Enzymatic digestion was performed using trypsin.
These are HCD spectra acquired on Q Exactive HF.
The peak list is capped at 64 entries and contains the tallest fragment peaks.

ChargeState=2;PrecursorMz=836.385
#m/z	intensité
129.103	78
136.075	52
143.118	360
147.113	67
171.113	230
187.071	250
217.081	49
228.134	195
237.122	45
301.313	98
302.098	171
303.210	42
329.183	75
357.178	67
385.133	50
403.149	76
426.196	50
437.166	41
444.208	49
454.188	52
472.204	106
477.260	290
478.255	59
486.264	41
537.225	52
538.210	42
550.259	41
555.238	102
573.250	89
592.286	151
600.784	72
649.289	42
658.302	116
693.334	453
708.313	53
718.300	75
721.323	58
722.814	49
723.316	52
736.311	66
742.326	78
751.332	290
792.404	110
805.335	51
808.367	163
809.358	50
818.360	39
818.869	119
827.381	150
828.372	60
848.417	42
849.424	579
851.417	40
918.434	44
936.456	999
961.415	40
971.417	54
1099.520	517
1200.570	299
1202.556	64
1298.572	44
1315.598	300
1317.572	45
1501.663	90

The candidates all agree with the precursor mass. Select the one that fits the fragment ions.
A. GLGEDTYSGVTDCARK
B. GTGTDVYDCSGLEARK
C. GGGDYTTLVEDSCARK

A
b and y ions that find a matching peak: 23 for A, 2 for B and 5 for C.

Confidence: 0.99
Matched peaks:
m/z 129.103: y1-H2O
m/z 136.075: immonium Y
m/z 143.118: a2
m/z 147.113: y1
m/z 171.113: b2
m/z 187.071: internal GE
m/z 217.081: internal DT
m/z 228.134: b3
m/z 302.098: internal GED
m/z 303.210: y2
m/z 329.183: a4
m/z 357.178: b4
m/z 403.149: internal GEDT
m/z 444.208: a5
m/z 454.188: b5-H2O
m/z 472.204: b5
m/z 477.260: y4
m/z 550.259: y10^2
m/z 555.238: b6-H2O
m/z 573.250: b6
m/z 592.286: y5
m/z 600.784: y11^2
m/z 649.289: y12-H2O^2
m/z 658.302: y12^2
m/z 693.334: y6
m/z 718.300: b7-H2O
m/z 722.814: y13^2
m/z 723.316: y13^2 M+1
m/z 736.311: b7
m/z 742.326: y14-H2O^2
m/z 751.332: y14^2
m/z 792.404: y7
m/z 805.335: b8-H2O
m/z 827.381: p-H2O^2
m/z 849.424: y8
m/z 936.456: y9
m/z 961.415: b10-H2O
m/z 1099.520: y10
m/z 1200.570: y11
m/z 1298.572: y12-NH3
m/z 1315.598: y12
m/z 1501.663: y14